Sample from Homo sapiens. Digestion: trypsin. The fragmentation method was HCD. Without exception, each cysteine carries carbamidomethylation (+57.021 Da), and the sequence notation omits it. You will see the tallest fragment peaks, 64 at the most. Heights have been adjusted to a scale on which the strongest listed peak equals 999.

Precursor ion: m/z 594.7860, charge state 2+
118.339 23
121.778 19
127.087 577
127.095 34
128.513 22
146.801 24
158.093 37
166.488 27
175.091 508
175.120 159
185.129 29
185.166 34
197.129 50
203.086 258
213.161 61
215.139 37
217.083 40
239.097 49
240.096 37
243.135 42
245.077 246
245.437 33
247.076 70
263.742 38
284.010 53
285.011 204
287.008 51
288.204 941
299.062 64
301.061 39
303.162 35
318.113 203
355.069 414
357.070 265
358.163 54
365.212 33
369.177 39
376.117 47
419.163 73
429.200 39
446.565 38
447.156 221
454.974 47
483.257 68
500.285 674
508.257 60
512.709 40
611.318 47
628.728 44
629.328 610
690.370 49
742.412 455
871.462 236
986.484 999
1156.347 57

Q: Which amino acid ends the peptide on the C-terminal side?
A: Arginine, symbol R.

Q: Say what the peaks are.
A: 175.120 = y1 +R, 288.204 = y2 +L, 500.285 = y4 +PD, 629.328 = y5 +Q[+0.9840], 742.412 = y6 +I, 871.462 = y7 +E, 986.484 = y8 +D, 203.086 = b2 +AM, 318.113 = b3 +D, 447.156 = b4 +E, 158.093 = y1-NH3, 483.257 = y4-NH3, 611.318 = y5-H2O, 175.091 = a2, 419.163 = a4, 215.139 = int EI-CO, 217.083 = int DE-CO, 243.135 = int EI, 245.077 = int DE, 247.076 = int MD, 358.163 = int DEI, 376.117 = int MDE

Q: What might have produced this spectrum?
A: AMDEIQ[+0.9840]PDLR [99%]

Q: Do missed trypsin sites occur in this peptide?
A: Count: 0.

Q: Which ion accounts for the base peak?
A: At m/z 986.484: y8, corresponding to the last 8 residues (DEIQPDLR), charge 1+.

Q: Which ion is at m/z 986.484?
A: Assignment for m/z 986.484: y8, i.e. the last 8 residues (DEIQPDLR), charge 1+.